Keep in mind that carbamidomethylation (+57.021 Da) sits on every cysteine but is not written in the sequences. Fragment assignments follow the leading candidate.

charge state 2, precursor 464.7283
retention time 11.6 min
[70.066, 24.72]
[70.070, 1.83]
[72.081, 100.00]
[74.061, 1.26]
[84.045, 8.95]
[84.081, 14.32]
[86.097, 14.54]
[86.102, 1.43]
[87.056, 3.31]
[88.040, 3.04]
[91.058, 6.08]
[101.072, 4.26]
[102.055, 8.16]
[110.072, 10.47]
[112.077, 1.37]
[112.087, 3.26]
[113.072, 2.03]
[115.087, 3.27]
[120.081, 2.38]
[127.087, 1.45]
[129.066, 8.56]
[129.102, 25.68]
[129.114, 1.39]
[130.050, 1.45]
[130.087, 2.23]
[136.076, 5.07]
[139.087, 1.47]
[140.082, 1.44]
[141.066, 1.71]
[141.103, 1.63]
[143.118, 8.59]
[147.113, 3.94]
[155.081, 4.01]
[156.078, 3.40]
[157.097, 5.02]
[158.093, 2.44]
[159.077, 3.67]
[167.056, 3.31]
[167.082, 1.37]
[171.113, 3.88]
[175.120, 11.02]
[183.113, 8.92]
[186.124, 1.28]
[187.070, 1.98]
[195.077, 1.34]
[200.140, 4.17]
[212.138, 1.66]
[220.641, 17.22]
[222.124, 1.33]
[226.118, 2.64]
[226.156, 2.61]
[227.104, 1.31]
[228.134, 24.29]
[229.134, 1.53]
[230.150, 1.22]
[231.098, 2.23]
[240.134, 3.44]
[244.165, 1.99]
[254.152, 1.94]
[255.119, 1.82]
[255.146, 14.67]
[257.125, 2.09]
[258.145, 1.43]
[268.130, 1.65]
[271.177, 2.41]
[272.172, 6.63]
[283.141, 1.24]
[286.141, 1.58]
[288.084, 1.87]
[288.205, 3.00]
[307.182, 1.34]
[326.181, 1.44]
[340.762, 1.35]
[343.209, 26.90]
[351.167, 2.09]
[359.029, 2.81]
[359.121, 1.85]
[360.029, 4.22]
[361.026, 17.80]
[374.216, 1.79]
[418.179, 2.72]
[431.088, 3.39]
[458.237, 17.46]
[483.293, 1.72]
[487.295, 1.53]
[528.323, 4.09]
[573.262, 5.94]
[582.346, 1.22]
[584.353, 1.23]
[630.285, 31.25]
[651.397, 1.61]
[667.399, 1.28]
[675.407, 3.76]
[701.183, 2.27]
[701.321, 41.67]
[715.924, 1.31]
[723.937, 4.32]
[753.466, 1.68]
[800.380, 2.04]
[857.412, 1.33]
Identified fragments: 175.12 -> y1+, 272.17 -> y2+, 343.21 -> y3+, 458.24 -> y4+, 573.26 -> y5+, 630.29 -> y6+, 701.32 -> y7+, 351.17 -> y7++, 857.41 -> y9+, 129.07 -> b2+, 228.13 -> b3+, 158.09 -> y1-NH3+, 255.15 -> y2-NH3+, 326.18 -> y3-NH3+, 101.07 -> a2+, 200.14 -> a3+, 129.10 -> internal-GV-CO, 143.12 -> internal-VA-CO, 157.10 -> internal-GV, 159.08 -> internal-DA-CO, 171.11 -> internal-VA, 187.07 -> internal-DA, 288.08 -> internal-GDD, 359.12 -> internal-AGDD, 70.07 -> immonium P, 72.08 -> immonium V, 88.04 -> immonium D, 112.09 -> immonium R-NH3, 129.11 -> immonium R
Candidate: AGVAGDDAPR (99%)
Mods: none | Chemical formula: C37H61N13O15 | Theoretical neutral mass: 927.4410 Da | Explained intensity: 62% | Backbone bonds with an ion: 9 of 9 | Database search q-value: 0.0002 | Source protein: Actin-1 (ACT1, Q8I4X0) | Residues: 20-29 | Organism: Plasmodium falciparum | Precursor neutral mass: 927.442 Da | Stretches of unproven order: none

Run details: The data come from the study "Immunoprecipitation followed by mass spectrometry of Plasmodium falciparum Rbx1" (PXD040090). The origin of the sample is Plasmodium falciparum 3D7. Sample conditions: treatment: Myc-Trap immunoprecipitation; extract: anti-Myc immunoprecipitate eluate. The digest was prepared with trypsin. MS instrument: Q Exactive HF | fragmentation: HCD.